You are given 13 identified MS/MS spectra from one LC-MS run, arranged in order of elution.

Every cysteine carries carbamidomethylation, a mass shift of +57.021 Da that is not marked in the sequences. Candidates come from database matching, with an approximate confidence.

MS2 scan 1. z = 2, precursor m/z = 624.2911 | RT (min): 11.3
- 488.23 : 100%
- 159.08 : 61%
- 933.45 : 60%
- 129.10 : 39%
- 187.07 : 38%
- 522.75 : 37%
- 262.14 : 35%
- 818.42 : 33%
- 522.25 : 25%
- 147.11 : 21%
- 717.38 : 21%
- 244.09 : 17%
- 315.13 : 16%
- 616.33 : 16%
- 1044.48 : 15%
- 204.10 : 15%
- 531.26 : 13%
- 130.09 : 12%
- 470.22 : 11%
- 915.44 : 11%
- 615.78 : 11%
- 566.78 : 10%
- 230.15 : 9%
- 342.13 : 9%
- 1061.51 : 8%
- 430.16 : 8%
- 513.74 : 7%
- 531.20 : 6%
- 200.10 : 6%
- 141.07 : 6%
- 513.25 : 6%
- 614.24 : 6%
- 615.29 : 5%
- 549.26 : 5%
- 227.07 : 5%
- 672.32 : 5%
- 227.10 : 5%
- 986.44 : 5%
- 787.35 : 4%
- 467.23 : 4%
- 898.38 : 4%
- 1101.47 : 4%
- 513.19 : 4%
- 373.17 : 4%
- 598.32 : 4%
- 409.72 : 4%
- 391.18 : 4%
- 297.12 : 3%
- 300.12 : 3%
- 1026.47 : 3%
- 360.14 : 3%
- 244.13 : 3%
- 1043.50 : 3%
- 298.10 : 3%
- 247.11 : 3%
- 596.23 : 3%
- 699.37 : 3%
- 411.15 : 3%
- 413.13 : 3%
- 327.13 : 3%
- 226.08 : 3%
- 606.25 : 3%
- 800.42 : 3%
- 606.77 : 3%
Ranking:
#1 DAQDTTKPEDK - 0.99
Peak labels: y1-H2O = 129.10; y1-NH3 = 130.09; y1 = 147.11; a2 = 159.08; b2 = 187.07; internal-AQ = 200.10; internal-PE = 227.10; internal-TK = 230.15; internal-QD = 244.09; y2-H2O = 244.13; y2 = 262.14; b3-H2O = 297.12; b3-NH3 = 298.10; b3 = 315.13; internal-PED = 342.13; y3-H2O = 373.17; y3 = 391.18; y7++ = 409.72; b4-NH3 = 413.13; b4 = 430.16; y8++ = 467.23; y4-H2O = 470.22; y4 = 488.23; b5-H2O = 513.19; y9-H2O++ = 522.25; y9-NH3++ = 522.75; b5 = 531.20; y9++ = 531.26; y10++ = 566.78; y5-H2O = 598.32; b6-H2O = 614.24; parent-H2O++ = 615.29; parent-NH3++ = 615.78; y5 = 616.33; y6-H2O = 699.37; y6 = 717.38; y7-H2O = 800.42; y7 = 818.42; y8-H2O = 915.44; y8 = 933.45; b9 = 986.44; y9-H2O = 1043.50; y9-NH3 = 1044.48; y9 = 1061.51; b10 = 1101.47

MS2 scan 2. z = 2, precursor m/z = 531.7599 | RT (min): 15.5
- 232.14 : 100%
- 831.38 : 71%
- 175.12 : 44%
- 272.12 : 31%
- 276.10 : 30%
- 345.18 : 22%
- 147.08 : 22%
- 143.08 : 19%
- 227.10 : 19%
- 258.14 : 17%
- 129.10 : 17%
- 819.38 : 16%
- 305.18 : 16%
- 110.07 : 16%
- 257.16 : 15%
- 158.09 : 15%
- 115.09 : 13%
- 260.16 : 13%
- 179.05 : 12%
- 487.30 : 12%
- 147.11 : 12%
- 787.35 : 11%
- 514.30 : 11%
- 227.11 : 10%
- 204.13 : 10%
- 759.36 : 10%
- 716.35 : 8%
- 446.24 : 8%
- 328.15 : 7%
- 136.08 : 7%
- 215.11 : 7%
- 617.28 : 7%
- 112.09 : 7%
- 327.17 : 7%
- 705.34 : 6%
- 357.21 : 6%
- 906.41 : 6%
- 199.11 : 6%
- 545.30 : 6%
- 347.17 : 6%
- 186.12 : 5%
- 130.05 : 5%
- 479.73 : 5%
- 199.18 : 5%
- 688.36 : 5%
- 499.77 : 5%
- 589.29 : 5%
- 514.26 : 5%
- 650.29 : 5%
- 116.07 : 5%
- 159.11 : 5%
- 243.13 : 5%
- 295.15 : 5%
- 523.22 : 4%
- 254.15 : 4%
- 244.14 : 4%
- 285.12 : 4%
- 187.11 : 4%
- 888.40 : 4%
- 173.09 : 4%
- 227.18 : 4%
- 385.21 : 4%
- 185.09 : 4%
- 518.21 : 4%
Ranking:
#1 SRNCVVDGR - 0.99
Peak labels: immonium R-NH3 = 112.09; y1-NH3 = 158.09; y1 = 175.12; y2-NH3 = 215.11; b2-NH3 = 227.11; y2 = 232.14; b2 = 244.14; internal-VDG = 272.12; y3 = 347.17; y4 = 446.24; y8-NH3++ = 479.73; b4 = 518.21; y5 = 545.30; a5 = 589.29; b5 = 617.28; a6 = 688.36; y6 = 705.34; b6 = 716.35; y7 = 819.38; b7 = 831.38; b8 = 888.40

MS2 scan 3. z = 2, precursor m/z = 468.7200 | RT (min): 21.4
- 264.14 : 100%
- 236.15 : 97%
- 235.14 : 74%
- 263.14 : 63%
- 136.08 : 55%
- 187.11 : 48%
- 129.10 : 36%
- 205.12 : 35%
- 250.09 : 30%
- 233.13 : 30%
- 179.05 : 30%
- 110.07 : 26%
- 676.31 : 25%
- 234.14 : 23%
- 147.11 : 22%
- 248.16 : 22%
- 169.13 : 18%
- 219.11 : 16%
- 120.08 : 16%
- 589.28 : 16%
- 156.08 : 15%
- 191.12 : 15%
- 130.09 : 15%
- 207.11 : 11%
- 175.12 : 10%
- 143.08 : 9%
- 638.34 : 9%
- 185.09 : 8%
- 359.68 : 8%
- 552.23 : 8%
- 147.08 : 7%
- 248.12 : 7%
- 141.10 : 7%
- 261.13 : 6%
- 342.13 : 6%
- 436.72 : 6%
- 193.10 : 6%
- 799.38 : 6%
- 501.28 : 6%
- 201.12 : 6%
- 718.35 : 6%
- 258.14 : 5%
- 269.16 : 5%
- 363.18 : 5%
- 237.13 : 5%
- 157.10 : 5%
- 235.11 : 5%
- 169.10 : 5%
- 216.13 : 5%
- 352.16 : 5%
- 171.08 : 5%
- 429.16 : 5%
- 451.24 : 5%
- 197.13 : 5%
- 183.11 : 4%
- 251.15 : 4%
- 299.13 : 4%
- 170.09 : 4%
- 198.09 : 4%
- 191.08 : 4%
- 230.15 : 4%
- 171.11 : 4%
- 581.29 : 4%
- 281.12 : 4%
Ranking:
#1 M[Oxidation]ISPEDTK - 0.90
Peak labels: y1-H2O = 129.10; y1-NH3 = 130.09; y1 = 147.11; b2-CH4SO = 197.13; y2-H2O = 230.15; a2 = 233.13; y2 = 248.16; b2 = 261.13; y3 = 363.18; parent-CH4SO++ = 436.72; y5 = 589.28; y6 = 676.31

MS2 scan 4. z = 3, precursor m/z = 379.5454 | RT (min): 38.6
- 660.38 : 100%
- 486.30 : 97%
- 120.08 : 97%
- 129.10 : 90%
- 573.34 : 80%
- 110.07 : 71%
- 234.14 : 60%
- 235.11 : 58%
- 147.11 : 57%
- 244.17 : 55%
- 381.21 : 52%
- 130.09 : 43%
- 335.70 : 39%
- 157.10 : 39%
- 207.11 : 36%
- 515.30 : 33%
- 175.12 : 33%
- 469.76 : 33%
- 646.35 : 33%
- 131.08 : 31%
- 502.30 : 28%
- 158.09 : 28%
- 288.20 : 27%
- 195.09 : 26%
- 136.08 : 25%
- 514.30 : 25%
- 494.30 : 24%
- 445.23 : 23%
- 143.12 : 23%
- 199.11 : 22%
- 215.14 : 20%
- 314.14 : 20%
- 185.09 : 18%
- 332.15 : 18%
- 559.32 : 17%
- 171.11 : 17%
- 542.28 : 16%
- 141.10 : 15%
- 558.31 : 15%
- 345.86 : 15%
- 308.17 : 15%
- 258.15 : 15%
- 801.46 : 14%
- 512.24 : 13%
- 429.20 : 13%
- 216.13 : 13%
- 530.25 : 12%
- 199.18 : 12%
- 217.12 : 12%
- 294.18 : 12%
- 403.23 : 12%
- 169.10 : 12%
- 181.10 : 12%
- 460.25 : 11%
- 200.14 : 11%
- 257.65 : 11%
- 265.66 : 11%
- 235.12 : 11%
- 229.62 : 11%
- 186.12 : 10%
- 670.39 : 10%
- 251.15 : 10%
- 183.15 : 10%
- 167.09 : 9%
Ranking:
#1 TPHGHLIFSK - 0.99
Peak labels: immonium H = 110.07; immonium F = 120.08; y1-H2O = 129.10; y1-NH3 = 130.09; y1 = 147.11; a2 = 171.11; b2-H2O = 181.10; b2 = 199.11; y2-H2O = 216.13; y2-NH3 = 217.12; y2 = 234.14; a3 = 308.17; internal-HGH = 332.15; y9+++ = 345.86; y3 = 381.21; internal-PHGH = 429.20; internal-HGHL = 445.23; y8++ = 469.76; y4 = 494.30; b5-H2O = 512.24; b5 = 530.25; internal-PHGHL = 542.28; y7 = 801.46

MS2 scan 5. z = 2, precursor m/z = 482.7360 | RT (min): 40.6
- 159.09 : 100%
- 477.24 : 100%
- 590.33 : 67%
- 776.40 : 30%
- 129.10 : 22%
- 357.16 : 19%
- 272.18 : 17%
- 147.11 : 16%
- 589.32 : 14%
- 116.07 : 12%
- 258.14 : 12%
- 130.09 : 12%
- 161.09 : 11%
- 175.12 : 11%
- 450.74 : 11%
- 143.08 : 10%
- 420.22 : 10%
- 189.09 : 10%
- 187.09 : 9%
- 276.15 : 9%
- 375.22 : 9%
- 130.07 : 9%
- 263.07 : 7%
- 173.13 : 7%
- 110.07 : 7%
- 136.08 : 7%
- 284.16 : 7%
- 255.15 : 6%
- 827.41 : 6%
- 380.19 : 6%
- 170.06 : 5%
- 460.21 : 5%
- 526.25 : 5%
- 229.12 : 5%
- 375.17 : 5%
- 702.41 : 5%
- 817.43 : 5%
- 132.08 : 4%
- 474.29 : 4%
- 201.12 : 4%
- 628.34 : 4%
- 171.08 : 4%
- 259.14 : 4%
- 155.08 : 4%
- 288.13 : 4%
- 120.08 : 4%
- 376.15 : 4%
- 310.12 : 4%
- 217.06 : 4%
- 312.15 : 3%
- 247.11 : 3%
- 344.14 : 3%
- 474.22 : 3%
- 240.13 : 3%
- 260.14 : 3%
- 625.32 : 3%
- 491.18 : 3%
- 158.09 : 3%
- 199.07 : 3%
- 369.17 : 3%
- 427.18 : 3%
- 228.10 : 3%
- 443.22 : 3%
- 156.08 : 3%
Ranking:
#1 M[Oxidation]DIDVVEK - 0.90
Peak labels: y1-H2O = 129.10; y1-NH3 = 130.09; y1 = 147.11; b2-CH4SO = 199.07; y2-H2O = 258.14; b2 = 263.07; y2 = 276.15; b3-CH4SO = 312.15; y3 = 375.22; b3 = 376.15; b4-CH4SO = 427.18; parent-CH4SO++ = 450.74; parent-NH3++ = 474.22; y4 = 474.29; b4 = 491.18; b5-CH4SO = 526.25; y5 = 589.32; b6-CH4SO = 625.32; y6 = 702.41; y7 = 817.43

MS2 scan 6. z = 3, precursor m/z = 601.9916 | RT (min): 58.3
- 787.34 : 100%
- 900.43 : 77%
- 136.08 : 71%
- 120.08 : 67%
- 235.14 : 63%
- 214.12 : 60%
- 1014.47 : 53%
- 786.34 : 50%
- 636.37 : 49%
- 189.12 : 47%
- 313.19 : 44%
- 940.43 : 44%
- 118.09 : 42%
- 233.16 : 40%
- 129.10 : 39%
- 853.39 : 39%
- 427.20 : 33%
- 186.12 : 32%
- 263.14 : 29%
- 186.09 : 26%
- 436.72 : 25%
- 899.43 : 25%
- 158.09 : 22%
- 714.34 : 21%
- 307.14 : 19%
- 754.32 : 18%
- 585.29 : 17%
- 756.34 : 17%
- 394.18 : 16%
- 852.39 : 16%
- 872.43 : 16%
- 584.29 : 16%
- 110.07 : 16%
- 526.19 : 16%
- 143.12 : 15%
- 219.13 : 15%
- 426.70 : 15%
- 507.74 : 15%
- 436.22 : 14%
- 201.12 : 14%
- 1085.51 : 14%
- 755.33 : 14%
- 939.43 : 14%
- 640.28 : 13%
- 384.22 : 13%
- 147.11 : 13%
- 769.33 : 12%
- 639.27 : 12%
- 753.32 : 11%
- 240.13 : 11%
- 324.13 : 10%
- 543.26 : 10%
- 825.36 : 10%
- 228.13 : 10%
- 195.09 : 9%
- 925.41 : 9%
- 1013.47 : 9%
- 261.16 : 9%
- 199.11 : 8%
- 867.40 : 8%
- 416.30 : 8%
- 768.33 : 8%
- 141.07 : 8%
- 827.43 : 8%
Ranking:
#1 NKQDLDINNIPTYKK - 0.90
Peak labels: y1-H2O = 129.10; immonium Y = 136.08; y1 = 147.11; y4-H2O++ = 261.16; y5 = 636.37; b6 = 714.34; b7 = 827.43

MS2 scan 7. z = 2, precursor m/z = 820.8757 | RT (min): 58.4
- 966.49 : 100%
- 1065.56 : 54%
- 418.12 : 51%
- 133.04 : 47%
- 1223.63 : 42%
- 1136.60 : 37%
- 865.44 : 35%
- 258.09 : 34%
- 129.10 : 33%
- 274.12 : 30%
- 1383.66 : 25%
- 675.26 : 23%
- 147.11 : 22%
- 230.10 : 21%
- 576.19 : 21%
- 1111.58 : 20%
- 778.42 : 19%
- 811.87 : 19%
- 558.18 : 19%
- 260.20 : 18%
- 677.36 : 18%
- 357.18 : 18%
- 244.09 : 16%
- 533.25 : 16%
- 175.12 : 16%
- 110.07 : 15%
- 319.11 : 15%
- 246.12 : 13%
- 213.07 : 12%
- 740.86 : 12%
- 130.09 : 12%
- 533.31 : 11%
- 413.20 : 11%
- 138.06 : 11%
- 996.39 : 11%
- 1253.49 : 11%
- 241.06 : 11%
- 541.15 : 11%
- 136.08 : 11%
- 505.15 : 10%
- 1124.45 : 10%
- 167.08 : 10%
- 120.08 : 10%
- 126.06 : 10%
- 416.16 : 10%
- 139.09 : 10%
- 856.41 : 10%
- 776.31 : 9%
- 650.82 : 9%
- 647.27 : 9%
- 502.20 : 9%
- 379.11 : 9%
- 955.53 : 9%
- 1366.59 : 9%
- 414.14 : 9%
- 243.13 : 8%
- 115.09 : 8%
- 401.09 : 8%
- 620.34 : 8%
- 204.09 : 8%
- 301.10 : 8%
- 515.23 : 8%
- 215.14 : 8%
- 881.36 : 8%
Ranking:
#1 CPCSAVTSTGSCIIK - 0.99
Peak labels: y1-H2O = 129.10; y1-NH3 = 130.09; a1 = 133.04; y1 = 147.11; a2 = 230.10; b2 = 258.09; y2 = 260.20; internal-CSA-H2O = 301.10; internal-CSA = 319.11; internal-PCSA = 416.16; b3 = 418.12; b4 = 505.15; internal-PCSAV = 515.23; y4 = 533.31; b5-H2O = 558.18; b5 = 576.19; y5 = 620.34; a6 = 647.27; b6 = 675.26; y6 = 677.36; y14++ = 740.86; b7 = 776.31; y7 = 778.42; parent-H2O++ = 811.87; y8 = 865.44; y9 = 966.49; y10 = 1065.56; y11 = 1136.60; y12 = 1223.63; y13 = 1383.66

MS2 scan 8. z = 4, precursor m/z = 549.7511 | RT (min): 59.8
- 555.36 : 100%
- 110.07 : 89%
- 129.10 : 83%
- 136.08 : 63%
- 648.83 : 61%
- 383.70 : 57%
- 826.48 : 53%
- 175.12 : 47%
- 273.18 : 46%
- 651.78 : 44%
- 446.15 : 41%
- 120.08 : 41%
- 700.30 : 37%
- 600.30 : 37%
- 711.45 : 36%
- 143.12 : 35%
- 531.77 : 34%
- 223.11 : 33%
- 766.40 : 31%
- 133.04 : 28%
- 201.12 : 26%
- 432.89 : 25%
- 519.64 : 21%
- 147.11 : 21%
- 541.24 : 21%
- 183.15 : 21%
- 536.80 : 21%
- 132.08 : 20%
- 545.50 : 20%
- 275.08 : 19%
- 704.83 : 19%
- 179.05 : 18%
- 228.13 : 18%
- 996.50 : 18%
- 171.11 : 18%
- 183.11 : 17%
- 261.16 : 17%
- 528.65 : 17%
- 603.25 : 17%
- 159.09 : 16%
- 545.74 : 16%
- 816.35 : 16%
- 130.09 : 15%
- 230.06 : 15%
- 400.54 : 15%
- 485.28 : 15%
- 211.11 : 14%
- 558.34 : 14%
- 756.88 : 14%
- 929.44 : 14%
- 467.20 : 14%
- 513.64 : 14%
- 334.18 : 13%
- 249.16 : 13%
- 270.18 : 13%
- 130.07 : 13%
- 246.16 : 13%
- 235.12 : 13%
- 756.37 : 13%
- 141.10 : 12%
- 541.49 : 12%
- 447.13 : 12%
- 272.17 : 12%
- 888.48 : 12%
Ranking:
#1 CNHSWNTPHCLEDTLRR - 0.90
Peak labels: immonium H = 110.07; a1 = 133.04; immonium W = 159.09; y1 = 175.12; y4++ = 273.18; b2 = 275.08; y9+++ = 400.54; y10+++ = 432.89; y8++ = 531.77; parent-NH3++++ = 545.50; parent-NH3++++ 13C = 545.74; y9++ = 600.30; y10++ = 648.83; y12++ = 756.37; y12++ 13C = 756.88

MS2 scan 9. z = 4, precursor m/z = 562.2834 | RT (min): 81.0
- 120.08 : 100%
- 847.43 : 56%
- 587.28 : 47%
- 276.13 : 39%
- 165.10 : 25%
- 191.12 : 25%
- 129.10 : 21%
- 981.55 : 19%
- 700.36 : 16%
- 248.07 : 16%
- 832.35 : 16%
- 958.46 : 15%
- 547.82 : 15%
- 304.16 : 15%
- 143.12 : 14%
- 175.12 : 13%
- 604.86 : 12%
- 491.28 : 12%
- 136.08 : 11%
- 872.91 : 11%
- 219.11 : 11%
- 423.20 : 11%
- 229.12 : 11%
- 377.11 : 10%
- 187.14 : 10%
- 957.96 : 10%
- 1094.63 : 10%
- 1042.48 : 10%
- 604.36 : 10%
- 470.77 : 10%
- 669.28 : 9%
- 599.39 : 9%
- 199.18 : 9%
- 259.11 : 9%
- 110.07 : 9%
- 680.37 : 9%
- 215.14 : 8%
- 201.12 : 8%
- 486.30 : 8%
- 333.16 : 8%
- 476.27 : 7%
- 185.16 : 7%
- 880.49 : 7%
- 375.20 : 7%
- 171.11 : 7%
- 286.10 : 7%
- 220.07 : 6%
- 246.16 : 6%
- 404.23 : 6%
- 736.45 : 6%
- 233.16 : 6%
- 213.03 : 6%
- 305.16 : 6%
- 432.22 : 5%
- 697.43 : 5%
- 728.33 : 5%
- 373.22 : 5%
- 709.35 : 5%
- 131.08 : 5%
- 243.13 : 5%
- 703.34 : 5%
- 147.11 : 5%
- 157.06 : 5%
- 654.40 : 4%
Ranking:
#1 AFLGIDSTRKDPIYSYDER - 0.90
Peak labels: immonium F = 120.08; immonium Y = 136.08; y1 = 175.12; a2 = 191.12; b2 = 219.11; y2 = 304.16; y5 = 669.28; y6 = 832.35; y14++ = 872.91; y16++ = 957.96; y16++ 13C = 958.46; y8 = 1042.48
Probably co-isolated: SCEVIIGSTHILTPR (3+), giving b2 = 248.07; y3 = 373.22; b3 = 377.11; y4 = 486.30; y5 = 599.39; y6 = 736.45; y9 = 981.55; y10 = 1094.63

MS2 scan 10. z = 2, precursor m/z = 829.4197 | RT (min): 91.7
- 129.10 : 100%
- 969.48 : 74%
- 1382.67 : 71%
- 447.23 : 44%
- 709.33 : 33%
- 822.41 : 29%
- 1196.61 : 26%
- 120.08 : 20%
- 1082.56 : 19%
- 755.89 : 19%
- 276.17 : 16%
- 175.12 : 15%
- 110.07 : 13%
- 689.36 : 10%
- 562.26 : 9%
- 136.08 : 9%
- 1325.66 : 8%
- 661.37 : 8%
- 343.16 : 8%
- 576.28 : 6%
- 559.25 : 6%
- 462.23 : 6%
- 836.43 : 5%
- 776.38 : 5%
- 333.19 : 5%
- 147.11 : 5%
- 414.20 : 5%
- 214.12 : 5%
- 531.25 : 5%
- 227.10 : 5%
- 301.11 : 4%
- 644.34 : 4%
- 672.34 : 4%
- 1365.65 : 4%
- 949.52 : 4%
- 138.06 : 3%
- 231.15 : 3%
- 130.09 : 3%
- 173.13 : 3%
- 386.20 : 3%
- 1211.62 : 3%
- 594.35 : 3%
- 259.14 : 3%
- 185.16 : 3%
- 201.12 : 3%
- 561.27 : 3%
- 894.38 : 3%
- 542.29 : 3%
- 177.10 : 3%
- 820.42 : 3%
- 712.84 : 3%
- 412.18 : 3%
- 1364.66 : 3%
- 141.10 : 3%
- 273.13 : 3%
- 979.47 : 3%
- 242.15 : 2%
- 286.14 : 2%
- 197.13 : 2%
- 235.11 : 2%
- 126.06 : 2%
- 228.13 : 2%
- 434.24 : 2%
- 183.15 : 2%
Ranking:
#1 FKGENIFIFDGSQR - 0.99
Peak labels: immonium F = 120.08; y1 = 175.12; internal-NI = 228.13; b2-NH3 = 259.14; b2 = 276.17; internal-GEN = 301.11; b3 = 333.19; internal-GENI = 414.20; a4 = 434.24; y4 = 447.23; b4 = 462.23; b5-NH3 = 559.25; y5 = 562.26; b5 = 576.28; a6 = 661.37; b6-NH3 = 672.34; b6 = 689.36; y6 = 709.33; y13++ = 755.89; parent-H2O++ = 820.42; y7 = 822.41; b7 = 836.43; b8 = 949.52; y8 = 969.48; y9 = 1082.56; y10 = 1196.61; b10 = 1211.62; y11 = 1325.66; y12-H2O = 1364.66; y12-NH3 = 1365.65; y12 = 1382.67

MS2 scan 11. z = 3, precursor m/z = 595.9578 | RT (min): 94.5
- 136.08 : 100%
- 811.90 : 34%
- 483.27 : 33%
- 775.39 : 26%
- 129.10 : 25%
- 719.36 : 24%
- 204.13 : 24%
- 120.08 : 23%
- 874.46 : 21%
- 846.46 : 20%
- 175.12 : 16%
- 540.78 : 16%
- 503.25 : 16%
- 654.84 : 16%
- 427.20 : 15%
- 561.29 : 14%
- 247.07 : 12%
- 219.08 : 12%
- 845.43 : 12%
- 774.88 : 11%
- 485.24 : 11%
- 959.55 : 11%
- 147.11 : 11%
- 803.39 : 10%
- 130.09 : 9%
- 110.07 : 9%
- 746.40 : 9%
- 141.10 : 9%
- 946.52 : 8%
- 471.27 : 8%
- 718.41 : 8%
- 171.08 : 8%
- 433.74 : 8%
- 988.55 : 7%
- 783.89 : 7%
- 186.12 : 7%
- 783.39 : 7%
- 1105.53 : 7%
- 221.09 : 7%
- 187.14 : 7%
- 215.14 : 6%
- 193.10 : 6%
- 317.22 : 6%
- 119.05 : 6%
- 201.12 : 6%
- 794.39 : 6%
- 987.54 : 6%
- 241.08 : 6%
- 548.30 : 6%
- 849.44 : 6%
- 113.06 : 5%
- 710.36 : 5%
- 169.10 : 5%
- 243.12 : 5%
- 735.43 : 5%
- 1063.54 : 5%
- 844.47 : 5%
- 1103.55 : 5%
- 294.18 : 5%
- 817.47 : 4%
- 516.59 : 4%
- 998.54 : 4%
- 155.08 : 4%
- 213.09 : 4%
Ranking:
#1 YGQEDIDVMGLSFRR - 0.99
Peak labels: immonium F = 120.08; immonium Y = 136.08; y1 = 175.12; a2 = 193.10; internal-LS = 201.12; b2 = 221.09; y7++ = 433.74; y8++ = 483.27; y9++ = 540.78; y4-NH3 = 548.30; y11++ = 654.84; y12-H2O++ = 710.36; y6-NH3 = 718.41; y12++ = 719.36; y6 = 735.43; y13-NH3++ = 774.88; y13++ = 783.39; y13++ 13C = 783.89; y14-NH3++ = 803.39; y14++ = 811.90; y7-NH3 = 849.44; y9-NH3 = 1063.54

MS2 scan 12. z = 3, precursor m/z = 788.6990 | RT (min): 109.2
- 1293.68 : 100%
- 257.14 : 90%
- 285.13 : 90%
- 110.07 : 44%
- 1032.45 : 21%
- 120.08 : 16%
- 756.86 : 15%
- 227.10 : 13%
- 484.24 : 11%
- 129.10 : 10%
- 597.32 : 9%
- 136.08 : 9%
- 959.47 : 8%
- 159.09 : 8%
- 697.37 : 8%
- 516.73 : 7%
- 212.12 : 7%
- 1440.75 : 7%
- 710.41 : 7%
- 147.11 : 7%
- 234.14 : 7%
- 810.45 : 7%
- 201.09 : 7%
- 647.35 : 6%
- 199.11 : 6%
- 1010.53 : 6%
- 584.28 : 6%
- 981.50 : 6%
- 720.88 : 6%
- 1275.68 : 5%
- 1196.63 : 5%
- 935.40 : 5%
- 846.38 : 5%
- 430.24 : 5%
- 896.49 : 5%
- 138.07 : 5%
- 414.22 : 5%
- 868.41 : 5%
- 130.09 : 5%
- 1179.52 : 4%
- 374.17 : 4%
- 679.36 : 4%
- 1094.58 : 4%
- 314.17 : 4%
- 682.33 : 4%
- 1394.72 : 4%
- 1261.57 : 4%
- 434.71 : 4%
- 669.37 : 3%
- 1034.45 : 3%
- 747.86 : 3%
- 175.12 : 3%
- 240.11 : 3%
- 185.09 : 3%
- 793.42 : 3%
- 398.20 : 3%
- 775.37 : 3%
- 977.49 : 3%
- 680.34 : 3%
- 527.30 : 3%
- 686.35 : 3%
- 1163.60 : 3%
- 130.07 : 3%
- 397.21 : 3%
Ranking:
#1 CLKEEWLPEFPCGNSSPWK - 0.90
Peak labels: immonium F = 120.08; y1-H2O = 129.10; y1-NH3 = 130.09; y1 = 147.11; immonium W = 159.09; y3 = 430.24; y9++ = 516.73; b9-H2O++ = 584.28; y7 = 775.37; b6 = 846.38; y8 = 935.40; b7 = 959.47; y9 = 1032.45; y10 = 1179.52
Probably co-isolated: HFPSVNWLISYSK (2+), giving y2 = 234.14; b2 = 285.13; y3 = 397.21; y4 = 484.24; y5 = 597.32; b6 = 682.33; y6 = 710.41; b7 = 868.41; y7 = 896.49; b8 = 981.50; y8 = 1010.53; b9 = 1094.58; y10 = 1196.63; y11 = 1293.68; y12 = 1440.75

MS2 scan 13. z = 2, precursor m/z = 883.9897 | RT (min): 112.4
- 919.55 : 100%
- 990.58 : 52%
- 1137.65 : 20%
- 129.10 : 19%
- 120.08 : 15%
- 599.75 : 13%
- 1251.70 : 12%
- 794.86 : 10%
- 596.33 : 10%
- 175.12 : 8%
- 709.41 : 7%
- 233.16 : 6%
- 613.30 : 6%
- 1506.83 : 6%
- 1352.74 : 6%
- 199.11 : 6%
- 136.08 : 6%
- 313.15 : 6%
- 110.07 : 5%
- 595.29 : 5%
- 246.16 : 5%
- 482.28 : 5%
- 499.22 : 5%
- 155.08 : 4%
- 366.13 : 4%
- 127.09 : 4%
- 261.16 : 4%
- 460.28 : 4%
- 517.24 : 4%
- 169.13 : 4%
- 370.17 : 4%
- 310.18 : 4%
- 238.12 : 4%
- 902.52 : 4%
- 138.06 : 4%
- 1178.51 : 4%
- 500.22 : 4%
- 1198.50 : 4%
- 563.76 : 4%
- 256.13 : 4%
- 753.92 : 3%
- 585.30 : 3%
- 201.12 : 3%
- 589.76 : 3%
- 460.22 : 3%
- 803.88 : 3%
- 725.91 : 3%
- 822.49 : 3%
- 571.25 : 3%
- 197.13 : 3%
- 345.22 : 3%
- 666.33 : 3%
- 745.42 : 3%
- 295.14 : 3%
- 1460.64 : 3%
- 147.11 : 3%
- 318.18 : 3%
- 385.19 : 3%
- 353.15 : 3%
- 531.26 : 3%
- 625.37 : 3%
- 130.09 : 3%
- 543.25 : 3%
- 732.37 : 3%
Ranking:
#1 LFGPTNFAPIINHVAR - 0.99
Peak labels: immonium H = 110.07; immonium F = 120.08; internal-GP-CO = 127.09; internal-GP = 155.08; y1 = 175.12; internal-PT = 199.11; a2 = 233.16; internal-GPT-H2O = 238.12; y2 = 246.16; internal-GPT = 256.13; b2 = 261.16; internal-PTN-H2O = 295.14; internal-PTN = 313.15; b3 = 318.18; y3 = 345.22; internal-GPTN = 370.17; internal-PTNF = 460.22; y8++ = 460.28; y4 = 482.28; internal-PTNFA = 531.26; y5 = 596.33; b6-NH3 = 613.30; y6 = 709.41; y14++ = 753.92; y7 = 822.49; y8-NH3 = 902.52; y8 = 919.55; y9 = 990.58; y10 = 1137.65; y11 = 1251.70; y12 = 1352.74; y14 = 1506.83

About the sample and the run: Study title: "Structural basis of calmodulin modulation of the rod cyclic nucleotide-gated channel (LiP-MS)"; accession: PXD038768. Sample origin: Bos taurus. The sample: material: rod outer segment membranes. Proteolysis was carried out with trypsin. MS2 spectra: HCD, acquired on Orbitrap Exploris 480.